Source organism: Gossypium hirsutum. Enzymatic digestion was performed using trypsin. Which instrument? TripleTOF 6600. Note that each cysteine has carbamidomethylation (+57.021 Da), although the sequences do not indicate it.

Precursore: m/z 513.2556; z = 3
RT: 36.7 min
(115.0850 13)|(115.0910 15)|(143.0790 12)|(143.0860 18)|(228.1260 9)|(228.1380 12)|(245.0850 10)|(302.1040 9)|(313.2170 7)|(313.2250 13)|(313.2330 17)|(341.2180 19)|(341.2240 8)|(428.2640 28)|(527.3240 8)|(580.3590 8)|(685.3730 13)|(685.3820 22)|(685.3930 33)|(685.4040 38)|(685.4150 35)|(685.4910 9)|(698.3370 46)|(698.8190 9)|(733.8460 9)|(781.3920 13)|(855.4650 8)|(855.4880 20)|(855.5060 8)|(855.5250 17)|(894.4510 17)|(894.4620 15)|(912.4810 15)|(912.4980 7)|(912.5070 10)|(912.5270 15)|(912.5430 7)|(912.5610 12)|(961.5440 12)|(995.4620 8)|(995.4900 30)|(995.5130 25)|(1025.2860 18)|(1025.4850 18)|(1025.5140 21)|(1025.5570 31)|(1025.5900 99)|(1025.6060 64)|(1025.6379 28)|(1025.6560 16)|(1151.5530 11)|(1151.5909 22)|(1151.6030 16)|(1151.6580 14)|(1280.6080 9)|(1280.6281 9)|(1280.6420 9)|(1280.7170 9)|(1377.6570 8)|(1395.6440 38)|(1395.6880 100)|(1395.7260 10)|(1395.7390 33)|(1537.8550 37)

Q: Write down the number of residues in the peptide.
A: Peptide length = 14 residues.

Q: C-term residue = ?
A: Arginine, i.e. R.

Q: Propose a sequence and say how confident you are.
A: {"AADEGVTIDESKFR": "99%"}

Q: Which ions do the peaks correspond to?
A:
m/z 781.3920: y6
m/z 894.4620: y7
m/z 995.5130: y8
m/z 1151.6030: y10
m/z 1280.6420: y11
m/z 1395.6880: y12
m/z 698.3370: y12++
m/z 733.8460: y13++
m/z 143.0790: b2
m/z 1377.6570: y12-H2O
m/z 115.0850: a2

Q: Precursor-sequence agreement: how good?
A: The theoretical value, m/z 513.2546, yields a relative error of +1.9 ppm.

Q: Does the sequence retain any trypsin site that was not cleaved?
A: missed=1; after K12.

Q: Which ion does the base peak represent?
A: You are looking at y12 at m/z 1395.6880, which corresponds to the last 12 residues (DEGVTIDESKFR), charge 1+.

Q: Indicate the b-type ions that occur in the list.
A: b2.